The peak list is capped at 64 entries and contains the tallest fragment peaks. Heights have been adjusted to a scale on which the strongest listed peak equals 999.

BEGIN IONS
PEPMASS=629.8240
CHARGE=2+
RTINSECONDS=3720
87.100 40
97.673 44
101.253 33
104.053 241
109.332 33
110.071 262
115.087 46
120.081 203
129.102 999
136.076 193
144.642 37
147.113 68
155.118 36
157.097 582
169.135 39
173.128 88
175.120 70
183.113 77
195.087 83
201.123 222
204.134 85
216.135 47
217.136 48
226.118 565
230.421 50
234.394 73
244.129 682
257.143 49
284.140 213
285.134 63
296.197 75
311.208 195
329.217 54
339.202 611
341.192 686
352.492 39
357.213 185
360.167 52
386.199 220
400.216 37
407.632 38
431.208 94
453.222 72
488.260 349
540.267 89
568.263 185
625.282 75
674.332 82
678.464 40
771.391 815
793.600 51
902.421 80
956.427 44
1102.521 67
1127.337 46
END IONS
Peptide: [Carbamyl]-LSLMPWFHGK
Probability: 0.99
Other possibilities: none close
Mods: carbamylation on the N-terminus
Molecular formula: C60H87N15O13S
Calculated mass: 1257.6328 Da
Mass error: +0.5 ppm
Matched intensity: 82%
Bonds covered: 9 of 9
Observed mass: 1257.633 Da
Peaks accounted for: a1 129.102 | b6 771.391 | y3 341.192 | b2 244.129 | b3-H2O 339.202 | b1 157.097 | b2-H2O 226.118 | b4 488.260 | immonium H 110.071 | immonium M 104.053 | int SL 201.123 | y6++ 386.199 | int PW 284.140 | immonium F 120.081 | b3 357.213 | int PWFH 568.263 | int PWF 431.208 | int SL-CO 173.128 | y2 204.134 | int HG 195.087 | y5 674.332 | y7 902.421 | int SL-H2O 183.113 | y1 147.113 | int FH 285.134 | a3 329.217 | a2 216.135

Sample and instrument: Species: Homo sapiens. The sample: material: lung tissue; clinical group: lung squamous cell carcinoma tumor; method: label-free LC-MS/MS, Q Exactive, basic reversed-phase fractionation; fraction: bRPLC fraction 12. The digesting enzyme was trypsin. The technique used to fragment the peptides was HCD.